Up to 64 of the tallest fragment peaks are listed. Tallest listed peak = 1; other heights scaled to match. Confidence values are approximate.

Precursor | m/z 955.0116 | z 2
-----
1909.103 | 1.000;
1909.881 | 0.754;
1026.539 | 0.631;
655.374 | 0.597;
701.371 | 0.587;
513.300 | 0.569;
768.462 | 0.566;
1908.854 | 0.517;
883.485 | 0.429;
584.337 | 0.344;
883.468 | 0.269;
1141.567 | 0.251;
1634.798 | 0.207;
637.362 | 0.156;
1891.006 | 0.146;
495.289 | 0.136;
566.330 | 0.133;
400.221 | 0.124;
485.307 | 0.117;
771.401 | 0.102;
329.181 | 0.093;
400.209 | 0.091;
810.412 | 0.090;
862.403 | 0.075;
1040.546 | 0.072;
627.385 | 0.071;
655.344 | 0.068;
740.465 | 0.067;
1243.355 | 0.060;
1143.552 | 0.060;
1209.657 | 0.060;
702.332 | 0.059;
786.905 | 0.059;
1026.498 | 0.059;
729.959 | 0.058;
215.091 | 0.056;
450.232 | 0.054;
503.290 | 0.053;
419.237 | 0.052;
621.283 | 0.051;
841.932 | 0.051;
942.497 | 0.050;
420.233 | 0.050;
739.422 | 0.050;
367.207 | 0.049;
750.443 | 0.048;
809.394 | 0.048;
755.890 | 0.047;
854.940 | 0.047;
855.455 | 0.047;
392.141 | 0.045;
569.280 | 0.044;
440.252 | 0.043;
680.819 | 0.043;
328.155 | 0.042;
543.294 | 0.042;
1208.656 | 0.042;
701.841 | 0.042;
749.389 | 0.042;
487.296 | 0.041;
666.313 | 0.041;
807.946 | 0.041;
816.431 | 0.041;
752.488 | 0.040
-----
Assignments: {"b3": 329.181, "b4": 400.221, "a5": 485.307, "b5-H2O": 495.289, "b5": 513.300, "b6-H2O": 566.330, "b6": 584.337, "a7": 627.385, "b7-H2O": 637.362, "b7": 655.374, "y6": 701.371, "a8": 740.465, "b8-H2O": 750.443, "b8": 768.462, "y16++": 854.940, "b9": 883.485, "y9": 1026.539, "y10": 1141.567, "b12": 1208.656, "b12 M+1": 1209.657}
Plausible peptides: {"TVQALAALDPDIPVC[+57.0215]VAR": "very strong, 99%"}
Modified residues: carbamidomethylation on C15
Elemental formula: C83H141N23O26S
Theoretical neutral mass: 1908.0139 Da
Precursor error: -2.7 ppm
Matched intensity: 51%
Bonds covered: 9 of 17
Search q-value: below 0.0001
Protein: Ribosomal RNA small subunit methyltransferase I (rsmI, B2UPG8)
Species: Akkermansia muciniphila
Observed mass: 1908.009 Da
Order taken from the database: T1-V2, P10-I12, P13-R18

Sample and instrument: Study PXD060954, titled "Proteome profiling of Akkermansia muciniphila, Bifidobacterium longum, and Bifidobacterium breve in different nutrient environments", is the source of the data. The material is from Akkermansia muciniphila ATCC BAA-835. Experimental condition: strain: ATCC BAA-835; treatment: monoculture; medium: BHI base medium; material: cell pellet; time: 24 h. Digest: trypsin. The experiment used timsTOF Pro as its mass spectrometer.